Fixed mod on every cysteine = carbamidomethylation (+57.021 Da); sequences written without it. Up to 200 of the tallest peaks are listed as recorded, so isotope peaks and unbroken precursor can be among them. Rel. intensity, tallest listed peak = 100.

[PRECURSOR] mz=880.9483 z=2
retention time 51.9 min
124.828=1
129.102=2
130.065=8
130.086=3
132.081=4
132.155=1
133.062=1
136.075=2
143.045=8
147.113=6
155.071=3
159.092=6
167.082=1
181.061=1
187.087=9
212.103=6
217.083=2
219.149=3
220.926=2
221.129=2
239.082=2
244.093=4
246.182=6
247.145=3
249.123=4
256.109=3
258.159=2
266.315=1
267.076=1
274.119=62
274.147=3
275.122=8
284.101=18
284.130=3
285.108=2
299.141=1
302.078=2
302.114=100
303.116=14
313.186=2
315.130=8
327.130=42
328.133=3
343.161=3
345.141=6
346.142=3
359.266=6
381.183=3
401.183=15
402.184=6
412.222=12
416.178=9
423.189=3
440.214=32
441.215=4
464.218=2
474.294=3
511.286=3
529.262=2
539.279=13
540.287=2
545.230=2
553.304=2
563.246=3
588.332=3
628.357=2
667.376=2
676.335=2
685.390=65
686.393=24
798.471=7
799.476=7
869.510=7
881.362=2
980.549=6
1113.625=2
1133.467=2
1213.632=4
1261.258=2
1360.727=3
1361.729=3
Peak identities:
147.113,y1 +K
246.182,y2 +V
359.266,y3 +L
474.294,y4 +D
588.332,y5 +N
685.390,y6 +P
798.471,y7 +L
869.510,y8 +A
302.114,b2 +DW
401.183,b3 +V
129.102,y1-H2O
130.086,y1-NH3
667.376,y6-H2O
980.549,y9-NH3
284.101,b2-H2O
274.119,a2
212.103,internal PN
217.083,internal TD
219.149,internal VF-CO
221.129,internal FT-CO
244.093,internal DQ
247.145,internal VF
249.123,internal FT
313.186,internal QAL
315.130,internal DQA
327.130,internal PND
343.161,internal NDL
345.141,internal TDQ
416.178,internal TDQA
440.214,internal LPND
159.092,imm(W)
275.122,a2 isotope
303.116,b2 isotope
328.133,internal PND isotope
346.142,internal TDQ isotope
402.184,b3 isotope
441.215,internal LPND isotope
686.393,y6 isotope
799.476,y7 isotope
Assignment: DWVFTDQALPNDLVK
Est. probability: 0.99
Molecular formula: C81H121N19O25
Theoretical neutral mass: 1759.8781 Da
Backbone bonds with an ion: 10 of 14

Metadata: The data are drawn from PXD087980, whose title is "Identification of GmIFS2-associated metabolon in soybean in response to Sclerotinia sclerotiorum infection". Source organism: Glycine max. Experimental condition: strain: Williams 82; material: stem; genotype: GmIFS2-YFP transgenic; treatment: Sclerotinia sclerotiorum infection; extract: anti-GFP co-immunoprecipitation. Proteolysis was carried out with trypsin. Recorded on Q Exactive.